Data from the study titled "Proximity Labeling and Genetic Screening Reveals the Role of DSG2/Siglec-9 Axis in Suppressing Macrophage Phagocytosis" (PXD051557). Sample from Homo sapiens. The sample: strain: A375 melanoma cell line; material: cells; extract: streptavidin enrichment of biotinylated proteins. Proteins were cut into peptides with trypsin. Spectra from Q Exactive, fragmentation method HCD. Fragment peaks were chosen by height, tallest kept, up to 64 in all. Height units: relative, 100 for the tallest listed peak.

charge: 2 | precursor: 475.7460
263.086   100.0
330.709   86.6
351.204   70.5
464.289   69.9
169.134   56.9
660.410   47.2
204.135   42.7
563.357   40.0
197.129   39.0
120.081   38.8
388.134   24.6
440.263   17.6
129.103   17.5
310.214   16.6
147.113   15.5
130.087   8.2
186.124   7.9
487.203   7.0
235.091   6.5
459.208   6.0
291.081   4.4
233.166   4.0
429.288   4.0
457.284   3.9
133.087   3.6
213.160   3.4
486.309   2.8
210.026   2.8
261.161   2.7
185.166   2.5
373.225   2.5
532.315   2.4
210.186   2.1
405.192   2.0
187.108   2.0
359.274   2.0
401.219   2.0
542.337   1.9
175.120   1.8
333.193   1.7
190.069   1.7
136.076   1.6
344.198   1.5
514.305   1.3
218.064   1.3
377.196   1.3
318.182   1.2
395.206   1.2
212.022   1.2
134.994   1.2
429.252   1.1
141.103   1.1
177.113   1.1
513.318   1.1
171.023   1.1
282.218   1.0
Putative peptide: C[+39.9949]FPVIFGK
Certainty: moderate
Fragment assignments:
ion	m/z
imm(F)	120.08
y1-H2O	129.10
y1-NH3	130.09
y1	147.11
internal PV-CO	169.13
internal VI-CO	185.17
y2-H2O	186.12
y2-NH3	187.11
internal PV	197.13
y2	204.14
internal VI	213.16
internal IF-CO	233.17
internal IF	261.16
a2	263.09
b2	291.08
internal PVI	310.21
internal IFG	318.18
y6++	330.71
y3-H2O	333.19
internal FPV	344.20
y3	351.20
b3	388.13
internal FPVI	457.28
a4	459.21
y4	464.29
b4	487.20
internal PVIFG	514.31
y5	563.36
y6	660.41